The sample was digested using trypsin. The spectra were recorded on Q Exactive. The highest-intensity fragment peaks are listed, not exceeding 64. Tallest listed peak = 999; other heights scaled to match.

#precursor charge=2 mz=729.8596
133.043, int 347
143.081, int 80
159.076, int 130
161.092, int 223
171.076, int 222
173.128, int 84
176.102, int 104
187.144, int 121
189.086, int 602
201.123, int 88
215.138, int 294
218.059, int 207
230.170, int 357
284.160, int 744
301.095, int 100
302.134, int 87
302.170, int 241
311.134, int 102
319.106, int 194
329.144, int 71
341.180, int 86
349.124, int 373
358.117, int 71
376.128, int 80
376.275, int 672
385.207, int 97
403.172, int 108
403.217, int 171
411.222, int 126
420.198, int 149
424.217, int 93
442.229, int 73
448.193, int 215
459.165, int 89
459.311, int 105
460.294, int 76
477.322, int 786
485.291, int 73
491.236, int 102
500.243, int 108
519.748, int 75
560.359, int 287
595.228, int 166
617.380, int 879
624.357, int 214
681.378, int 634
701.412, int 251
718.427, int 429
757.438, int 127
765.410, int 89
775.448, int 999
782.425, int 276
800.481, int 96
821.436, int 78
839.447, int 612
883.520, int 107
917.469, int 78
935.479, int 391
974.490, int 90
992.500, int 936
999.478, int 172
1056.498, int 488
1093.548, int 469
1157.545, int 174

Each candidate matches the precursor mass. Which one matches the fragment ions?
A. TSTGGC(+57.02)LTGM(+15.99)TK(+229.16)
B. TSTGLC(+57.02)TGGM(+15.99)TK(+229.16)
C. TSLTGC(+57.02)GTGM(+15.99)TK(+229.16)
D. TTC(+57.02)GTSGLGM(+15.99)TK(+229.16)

C; TSLTGC(+57.02)GTGM(+15.99)TK(+229.16). The number of matched b and y ions is 6 for A, 8 for B, 13 for C and 4 for D.

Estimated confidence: almost certain, 99%
Assignments: 133.043 (imm. C(cam)); 159.076 (int. TG); 161.092 (a2); 171.076 (b2-H2O); 173.128 (int. SL-CO); 187.144 (int. LT-CO); 189.086 (b2); 201.123 (int. SL); 215.138 (int. LT); 218.059 (int. GC(+57.02)); 230.170 (intact tag); 284.160 (b3-H2O); 301.095 (int. TGC(+57.02)-H2O); 302.170 (b3); 319.106 (int. TGC(+57.02)); 376.128 (int. TGC(+57.02)G); 376.275 (y1); 385.207 (b4-H2O); 403.217 (b4); 411.222 (y6-H2O 2+); 442.229 (b5-H2O); 459.311 (y2-H2O); 460.294 (y2-NH3); 477.322 (y2); 491.236 (y7-H2O 2+); 500.243 (y7 2+); 519.748 (y8-H2O 2+); 560.359 (y3-CH4SO); 617.380 (y4-CH4SO); 624.357 (y3); 681.378 (y4); 718.427 (y5-CH4SO); 775.448 (y6-CH4SO); 782.425 (y5); 821.436 (y6-H2O); 839.447 (y6); 935.479 (y7-CH4SO); 992.500 (y8-CH4SO); 999.478 (y7); 1056.498 (y8); 1093.548 (y9-CH4SO); 1157.545 (y9)